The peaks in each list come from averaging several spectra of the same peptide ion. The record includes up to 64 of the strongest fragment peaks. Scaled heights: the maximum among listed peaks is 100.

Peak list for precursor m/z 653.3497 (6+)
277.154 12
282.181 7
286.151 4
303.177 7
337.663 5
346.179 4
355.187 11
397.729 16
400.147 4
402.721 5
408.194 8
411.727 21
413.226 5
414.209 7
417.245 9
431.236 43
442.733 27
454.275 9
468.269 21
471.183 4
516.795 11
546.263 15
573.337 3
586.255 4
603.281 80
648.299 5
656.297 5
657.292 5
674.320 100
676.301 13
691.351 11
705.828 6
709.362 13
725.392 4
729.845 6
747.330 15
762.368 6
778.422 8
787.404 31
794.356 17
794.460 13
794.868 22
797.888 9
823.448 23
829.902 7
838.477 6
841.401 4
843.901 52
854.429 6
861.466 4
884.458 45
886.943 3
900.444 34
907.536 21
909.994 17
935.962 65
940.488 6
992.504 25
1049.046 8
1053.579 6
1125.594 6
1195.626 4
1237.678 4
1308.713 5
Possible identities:
* YIMMHAPTERLDEVIALLPGAERPTILPLAGDQQR, confident
PTMs: none
Chemical formula: C173H284N48O51S2
Explained intensity: 65%
Protein's organism: Escherichia coli
Residues the ladder does not order: Y1-I2, M4-A6, P7-D12, E13-V14, G20-L27, Q34-R35
Ions assigned: b2 277.154; PLA internal 282.181; y2-NH3 286.151; y2 303.177; y6++ 337.663; MMH internal 400.147; b3 408.194; y3-H2O 413.226; y3-NH3 414.209; y3 431.236; y8++ 442.733; MMHA internal 471.183; y4 546.263; y5-NH3 586.255; y5 603.281; y6-NH3 657.292; y6 674.320; b12++ 729.845; b6 747.330; y7 787.404; b14++ 843.901; y16++ 861.466; y8 884.458; b15++ 900.444; y17++ 909.994; b16++ 935.962; b17++ 992.504; b18++ 1049.046

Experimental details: The sample was sourced from Escherichia coli. The fragmentation method was HCD.